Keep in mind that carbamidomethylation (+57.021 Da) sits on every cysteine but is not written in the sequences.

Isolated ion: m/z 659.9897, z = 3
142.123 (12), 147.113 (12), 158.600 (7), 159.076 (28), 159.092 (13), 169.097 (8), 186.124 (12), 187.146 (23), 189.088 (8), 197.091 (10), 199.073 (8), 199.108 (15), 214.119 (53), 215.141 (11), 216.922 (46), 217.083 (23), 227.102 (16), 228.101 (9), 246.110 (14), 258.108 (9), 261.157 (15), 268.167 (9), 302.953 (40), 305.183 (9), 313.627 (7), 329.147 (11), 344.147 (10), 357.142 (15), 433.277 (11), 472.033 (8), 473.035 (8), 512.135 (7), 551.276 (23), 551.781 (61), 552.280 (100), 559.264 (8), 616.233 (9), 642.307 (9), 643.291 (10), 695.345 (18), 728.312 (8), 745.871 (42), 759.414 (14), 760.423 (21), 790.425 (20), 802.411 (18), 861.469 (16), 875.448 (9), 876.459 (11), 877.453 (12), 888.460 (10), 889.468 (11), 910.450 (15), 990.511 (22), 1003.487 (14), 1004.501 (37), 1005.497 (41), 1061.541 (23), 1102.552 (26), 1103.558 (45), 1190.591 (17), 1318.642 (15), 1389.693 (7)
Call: SASELTAGAEAEAEEVKTGK, near certain, 99%
Mods: none
Precursor error: -3.3 ppm
Cleavages seen: 14 of 19
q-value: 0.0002
Protein match: Testis-specific Y-encoded-like protein 1 (TSPYL1, Q9H0U9)
Location: 140-159
Protein's organism: Homo sapiens
Measured neutral mass: 1976.947 Da
Fragment ions: {"147.113": "y1", "305.183": "y3", "433.277": "y4", "790.425": "y7", "861.469": "y8", "990.511": "y9", "1061.541": "y10", "1190.591": "y11", "1318.642": "y13", "1389.693": "y14", "695.345": "y14++", "745.871": "y15++", "802.411": "y16++", "910.450": "y18++", "159.076": "b2", "246.110": "b3", "186.124": "y2-H2O", "228.101": "b3-H2O", "357.142": "b4-H2O", "642.307": "b7-H2O", "258.108": "internal GAE", "329.147": "internal AGAE"}

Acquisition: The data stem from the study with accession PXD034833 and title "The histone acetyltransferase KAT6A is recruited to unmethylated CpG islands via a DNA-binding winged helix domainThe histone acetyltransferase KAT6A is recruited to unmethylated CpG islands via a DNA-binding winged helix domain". Organism of origin: Homo sapiens. Experimental condition: strain: HEK293; material: cells; extract: FLAG immunoprecipitation. Proteins were proteolysed with trypsin. The peptide ions were fragmented by HCD; the mass spectrometer was Q Exactive HF.